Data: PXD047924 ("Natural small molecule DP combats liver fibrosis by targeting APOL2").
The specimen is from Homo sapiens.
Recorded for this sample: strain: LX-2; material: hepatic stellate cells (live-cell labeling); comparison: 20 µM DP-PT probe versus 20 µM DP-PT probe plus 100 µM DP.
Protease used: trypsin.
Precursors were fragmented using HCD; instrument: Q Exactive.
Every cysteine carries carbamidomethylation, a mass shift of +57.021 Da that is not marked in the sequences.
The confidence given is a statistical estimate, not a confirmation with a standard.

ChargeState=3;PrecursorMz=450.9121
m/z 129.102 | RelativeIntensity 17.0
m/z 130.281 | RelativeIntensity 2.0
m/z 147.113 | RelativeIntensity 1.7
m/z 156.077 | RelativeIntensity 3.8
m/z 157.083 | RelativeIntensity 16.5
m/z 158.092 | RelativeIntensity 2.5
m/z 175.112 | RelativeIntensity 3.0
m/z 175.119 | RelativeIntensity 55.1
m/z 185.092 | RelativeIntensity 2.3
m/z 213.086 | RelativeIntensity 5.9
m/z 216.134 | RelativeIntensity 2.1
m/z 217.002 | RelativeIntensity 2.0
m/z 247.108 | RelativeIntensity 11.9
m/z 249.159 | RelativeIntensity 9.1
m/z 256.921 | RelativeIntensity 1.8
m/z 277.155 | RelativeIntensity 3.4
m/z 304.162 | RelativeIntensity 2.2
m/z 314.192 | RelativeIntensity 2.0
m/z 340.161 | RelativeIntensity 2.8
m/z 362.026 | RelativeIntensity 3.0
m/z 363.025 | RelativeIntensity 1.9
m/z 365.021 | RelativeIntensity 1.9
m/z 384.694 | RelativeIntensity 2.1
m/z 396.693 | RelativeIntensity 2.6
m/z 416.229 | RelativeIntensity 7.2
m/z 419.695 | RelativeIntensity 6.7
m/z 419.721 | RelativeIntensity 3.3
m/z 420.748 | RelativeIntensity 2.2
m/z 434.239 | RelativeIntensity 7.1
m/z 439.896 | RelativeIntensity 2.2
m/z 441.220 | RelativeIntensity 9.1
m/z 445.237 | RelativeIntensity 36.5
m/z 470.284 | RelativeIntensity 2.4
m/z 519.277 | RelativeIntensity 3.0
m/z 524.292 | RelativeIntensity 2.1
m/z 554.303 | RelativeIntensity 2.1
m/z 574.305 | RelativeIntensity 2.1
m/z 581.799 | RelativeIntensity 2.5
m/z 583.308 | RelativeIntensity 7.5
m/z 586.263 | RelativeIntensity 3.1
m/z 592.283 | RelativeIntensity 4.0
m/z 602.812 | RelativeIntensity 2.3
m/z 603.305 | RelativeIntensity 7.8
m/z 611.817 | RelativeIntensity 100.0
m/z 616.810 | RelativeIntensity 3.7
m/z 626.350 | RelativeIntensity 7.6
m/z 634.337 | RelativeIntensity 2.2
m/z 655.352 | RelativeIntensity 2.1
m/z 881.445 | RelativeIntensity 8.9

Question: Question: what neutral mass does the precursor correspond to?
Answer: 1349.714 Da [(m/z − 1.00728) × 3].

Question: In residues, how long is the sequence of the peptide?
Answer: The peptide has 11 residues.

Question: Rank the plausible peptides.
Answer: KGQRPETLHER (confidence 99%)

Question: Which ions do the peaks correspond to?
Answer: {"y1-NH3": 158.092, "y1": 175.119, "y2": 304.162, "y3": 441.220, "precursor-NH3+++": 445.237, "b4": 470.284, "y8++": 519.277, "b9++": 524.292, "y4": 554.303, "y9-H2O++": 574.305, "y9++": 583.308, "y10-H2O++": 602.812, "y10-NH3++": 603.305, "y10++": 611.817, "y5": 655.352, "y7": 881.445}

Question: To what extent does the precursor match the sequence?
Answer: Error in ppm: -1.4 (calculated m/z 450.9127).

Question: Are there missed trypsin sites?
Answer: No cut occurred after K1, so the count is 1.

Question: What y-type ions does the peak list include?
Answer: y1, y2, y3, y4, y5, y7, y8, y9 and y10.

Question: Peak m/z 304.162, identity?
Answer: m/z 304.162 is y2: the last 2 residues (ER), charge 1+.